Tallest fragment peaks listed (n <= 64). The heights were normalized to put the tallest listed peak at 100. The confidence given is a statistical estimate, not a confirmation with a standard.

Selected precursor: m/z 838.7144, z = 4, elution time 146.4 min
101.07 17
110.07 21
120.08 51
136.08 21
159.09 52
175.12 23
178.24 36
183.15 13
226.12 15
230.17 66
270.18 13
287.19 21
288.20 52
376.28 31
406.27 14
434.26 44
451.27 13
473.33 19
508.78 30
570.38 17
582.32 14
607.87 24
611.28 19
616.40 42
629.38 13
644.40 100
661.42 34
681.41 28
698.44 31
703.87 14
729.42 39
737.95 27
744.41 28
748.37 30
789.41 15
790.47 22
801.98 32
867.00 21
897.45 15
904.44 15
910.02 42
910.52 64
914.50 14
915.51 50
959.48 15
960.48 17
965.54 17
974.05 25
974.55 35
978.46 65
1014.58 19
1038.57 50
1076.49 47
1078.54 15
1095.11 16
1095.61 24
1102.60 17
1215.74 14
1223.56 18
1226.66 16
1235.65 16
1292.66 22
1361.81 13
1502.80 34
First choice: GFPIK[TMT6plex]EDFLEQSEQLFGAK[TMT6plex]PVSLTGR, probability 0.90
Modifications: a TMT 6/10/11-plex tag on K5 and a TMT 6/10/11-plex tag on K19
Elemental formula: C148[13C]8H245N35[15N]2O44
Theoretical neutral mass: 3350.8280 Da
Precursor error: +0.1 ppm
Bond coverage: 12 of 25
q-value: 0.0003
Source protein: Serpin domain-containing protein (SERPINF2, A0ABI8AJH7)
Order not shown by the fragments: G1-E6, S12-E13, G17-K19, P20-G25
Assignments: {"y_1 +R": 175.12, "y_7": 729.42, "y_10²⁺ +GAK[TMT6plex]": 607.87, "y_11 +F": 1361.81, "y_11²⁺": 681.41, "y_12²⁺ +L": 737.95, "y_13²⁺ +Q": 801.98, "y_15²⁺ +SE": 910.02, "y_16²⁺ +Q": 974.05, "y_17²⁺ +E": 1038.57, "y_18²⁺ +L": 1095.11, "b_6²⁺": 451.27, "b_7²⁺ +D": 508.78, "b_8²⁺ +F": 582.32, "y_16-NH3²⁺": 965.54, "imm Q": 101.07, "imm F": 120.08, "cleaved tag": 230.17, "y_15²⁺ iso1": 910.52, "y_16²⁺ iso1": 974.55, "y_18²⁺ iso1": 1095.61}

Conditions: The specimen is from Felis catus. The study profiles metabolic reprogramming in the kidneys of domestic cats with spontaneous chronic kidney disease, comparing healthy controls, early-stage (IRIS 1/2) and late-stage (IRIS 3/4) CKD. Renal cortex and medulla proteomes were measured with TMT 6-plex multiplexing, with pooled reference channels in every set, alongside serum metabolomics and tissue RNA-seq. Experimental condition: material: kidney medulla. Protease used: trypsin. Instrument | Orbitrap Fusion Lumos.